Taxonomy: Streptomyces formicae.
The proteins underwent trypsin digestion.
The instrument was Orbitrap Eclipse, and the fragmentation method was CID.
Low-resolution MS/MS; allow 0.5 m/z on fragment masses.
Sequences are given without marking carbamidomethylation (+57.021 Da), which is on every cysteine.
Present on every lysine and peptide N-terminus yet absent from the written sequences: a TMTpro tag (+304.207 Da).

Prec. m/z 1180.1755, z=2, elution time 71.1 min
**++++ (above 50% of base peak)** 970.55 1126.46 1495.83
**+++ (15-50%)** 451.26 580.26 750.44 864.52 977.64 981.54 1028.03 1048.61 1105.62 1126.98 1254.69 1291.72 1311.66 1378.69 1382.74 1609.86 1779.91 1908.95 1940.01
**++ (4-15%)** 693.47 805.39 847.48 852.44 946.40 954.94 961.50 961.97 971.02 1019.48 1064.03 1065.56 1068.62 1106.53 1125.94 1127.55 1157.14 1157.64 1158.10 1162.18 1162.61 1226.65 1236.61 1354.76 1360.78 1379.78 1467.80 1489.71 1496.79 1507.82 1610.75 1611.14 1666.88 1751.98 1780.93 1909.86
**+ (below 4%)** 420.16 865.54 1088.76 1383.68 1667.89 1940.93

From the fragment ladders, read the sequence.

With a charge of 2+, the precursor at m/z 1180.1755 amounts to 2358.336 Da as a neutral molecule.

From a start of water plus a proton (19.018), the y ions read from the C-terminal end:
y1 451.26: +432.24 = K(+304.21)
y2 580.26: +129.00 = E
y3 693.47: +113.21 = L/I
y4 750.44: +56.97 = G
y5 864.52: +114.08 = N
y6 977.64: +113.12 = L/I
y7 1048.61: +70.97 = A
y8 1105.62: +57.01 = G
y9 1291.72: +186.10 = W
y10 1378.69: +86.97 = S
y11 1507.82: +129.13 = E
y12 1940.01: +432.19 = K(+304.21)
Difference between MH+ and the last y ion: 419.33 = D with the terminal +304.21

b series, read from the N-terminus, starting from a proton (1.007):
b1 420.16: +419.15 = D with the terminal +304.21
b2 852.44: +432.28 = K(+304.21)
b3 981.54: +129.10 = E
b4 1068.62: +87.08 = S
b5 1254.69: +186.07 = W
b6 1311.66: +56.97 = G
b7 1382.74: +71.08 = A
b8 1495.83: +113.09 = L/I
b9 1609.86: +114.03 = N
b10 1666.88: +57.02 = G
b11 1779.91: +113.03 = L/I
b12 1908.95: +129.04 = E
Last b -> MH+ - H2O (whole peptide): 432.38 = K(+304.21)

The matching sequence is DKESWGAINGLEK, which has a calculated mass of 2358.336 Da. Caveat: nothing in these steps tells L from I.

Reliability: secure, 99%
Fragment assignments:
  451.26 y1
  580.26 y2
  693.47 y3
  750.44 y4
  864.52 y5
  977.64 y6
  1048.61 y7
  1105.62 y8
  1291.72 y9
  1378.69 y10
  1507.82 y11
  1940.01 y12
  970.55 y12++
  420.16 b1
  852.44 b2
  981.54 b3
  1068.62 b4
  1254.69 b5
  1311.66 b6
  1382.74 b7
  1495.83 b8
  1609.86 b9
  805.39 b9++
  1666.88 b10
  1779.91 b11
  1908.95 b12
  954.94 b12++
  847.48 y5-NH3
  1360.78 y10-H2O
  1489.71 y11-H2O
  961.50 y12-H2O++
  1236.61 b5-H2O
  1226.65 a5
  1354.76 a7
  1467.80 a8
  1751.98 a11
  865.54 y5 isotope
  1106.53 y8 isotope
  1379.78 y10 isotope
  1383.68 b7 isotope
  1496.79 b8 isotope
  1610.75 b9 isotope
  1667.89 b10 isotope
  1780.93 b11 isotope
  1909.86 b12 isotope
  1940.93 y12 isotope